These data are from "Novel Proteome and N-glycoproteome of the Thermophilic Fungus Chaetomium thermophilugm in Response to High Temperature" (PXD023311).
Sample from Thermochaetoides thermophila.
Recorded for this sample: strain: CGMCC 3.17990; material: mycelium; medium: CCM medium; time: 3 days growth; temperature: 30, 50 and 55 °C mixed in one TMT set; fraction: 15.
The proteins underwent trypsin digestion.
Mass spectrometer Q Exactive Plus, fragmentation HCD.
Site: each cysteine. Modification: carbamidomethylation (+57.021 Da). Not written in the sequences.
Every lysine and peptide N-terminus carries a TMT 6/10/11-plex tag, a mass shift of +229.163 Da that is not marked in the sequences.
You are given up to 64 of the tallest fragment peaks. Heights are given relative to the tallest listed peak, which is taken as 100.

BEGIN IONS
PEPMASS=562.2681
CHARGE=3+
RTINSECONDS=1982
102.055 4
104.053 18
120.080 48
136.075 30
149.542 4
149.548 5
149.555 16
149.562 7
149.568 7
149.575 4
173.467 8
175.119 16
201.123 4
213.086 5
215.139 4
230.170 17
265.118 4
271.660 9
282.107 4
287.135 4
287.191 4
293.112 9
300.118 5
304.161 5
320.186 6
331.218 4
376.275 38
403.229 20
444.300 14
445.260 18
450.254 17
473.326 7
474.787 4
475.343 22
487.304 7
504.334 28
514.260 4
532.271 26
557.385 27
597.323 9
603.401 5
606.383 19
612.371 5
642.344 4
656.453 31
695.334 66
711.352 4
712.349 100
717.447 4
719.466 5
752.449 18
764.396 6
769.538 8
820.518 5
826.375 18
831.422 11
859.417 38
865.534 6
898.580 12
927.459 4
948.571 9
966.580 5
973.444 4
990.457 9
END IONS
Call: GYFDFMYEVER
Match confidence: very strong, 99%
Could also be: nothing close
Mods: only the fixed ones; Molecular formula: C76[13C]4H110N15[15N]O22S; Monoisotopic mass: 1683.7806 Da; Bonds covered: 10 of 10; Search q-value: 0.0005; Order not shown by the fragments: none
Identified fragments: 102.055 is E immonium | 104.053 is M immonium | 120.080 is F immonium | 136.075 is Y immonium | 175.119 is y1 | 230.170 is cleaved tag | 265.118 is internal YE-28 | 287.135 is y2-17 | 287.191 is b1 | 293.112 is internal YE | 304.161 is y2 | 403.229 is y3 | 450.254 is b2 | 514.260 is y4-18 | 532.271 is y4 | 597.323 is b3 | 695.334 is y5 | 712.349 is b4 | 826.375 is y6 | 831.422 is a5 | 859.417 is b5 | 973.444 is y7 | 990.457 is b6
Probable second peptide in the scan: SQPPLLTLMVK, 3+, precursor 562.35. Ions: 376.275 is y1 | 445.260 is b2 | 475.343 is y2 | 606.383 is y3 | 719.466 is y4 | 752.449 is b5 | 820.518 is y5 | 865.534 is b6 | 966.580 is b7